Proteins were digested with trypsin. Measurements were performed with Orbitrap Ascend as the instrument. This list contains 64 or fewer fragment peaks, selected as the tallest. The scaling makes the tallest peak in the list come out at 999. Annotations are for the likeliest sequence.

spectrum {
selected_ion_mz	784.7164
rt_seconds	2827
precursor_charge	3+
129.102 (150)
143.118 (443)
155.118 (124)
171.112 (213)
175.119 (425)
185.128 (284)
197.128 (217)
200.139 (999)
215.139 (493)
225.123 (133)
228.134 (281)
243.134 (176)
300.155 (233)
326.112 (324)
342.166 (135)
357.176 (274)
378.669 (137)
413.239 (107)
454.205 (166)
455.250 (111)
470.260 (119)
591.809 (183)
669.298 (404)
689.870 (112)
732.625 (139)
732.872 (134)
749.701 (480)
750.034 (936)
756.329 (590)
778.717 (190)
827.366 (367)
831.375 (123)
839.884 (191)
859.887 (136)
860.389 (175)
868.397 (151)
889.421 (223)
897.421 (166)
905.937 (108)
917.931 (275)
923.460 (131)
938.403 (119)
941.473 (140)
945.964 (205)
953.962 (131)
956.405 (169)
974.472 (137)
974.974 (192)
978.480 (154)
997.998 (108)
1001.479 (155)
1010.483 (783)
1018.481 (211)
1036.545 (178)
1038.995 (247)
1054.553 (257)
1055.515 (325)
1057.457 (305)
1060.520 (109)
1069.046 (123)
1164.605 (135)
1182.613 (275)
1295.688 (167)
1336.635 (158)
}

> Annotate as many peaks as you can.
175.119 y1 +R
326.112 y2 +C(+47.98)
454.205 y3 +K
669.298 y5 +SQ
756.329 y6 +S
378.669 y6^2
827.366 y7 +A
956.405 y8 +E
1057.457 y9 +T
905.937 y15^2
997.998 y17^2 +AL
1055.515 y18^2 +D
243.134 b2 +EL
941.473 b8
1054.553 b9 +L
1182.613 b10 +Q
591.809 b10^2
1295.688 b11 +L
938.403 y8-H2O
897.421 y15-NH3^2
953.962 y16-NH3^2
225.123 b2-H2O
923.460 b8-H2O
1036.545 b9-H2O
1164.605 b10-H2O
689.870 b12-H2O^2
215.139 a2
778.717 precursor-H2O^3
185.128 int(AL)
200.139 int(LN-CO)
228.134 int(LN)
300.155 int(LDA)
413.239 int(LDAL)

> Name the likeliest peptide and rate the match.
ELDALNRELQLTEASSQKC(+47.98)R
Chance of being right: 90%

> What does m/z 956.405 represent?
Peak m/z 956.405 -> y8: the last 8 residues (EASSQKCR), charge 1+.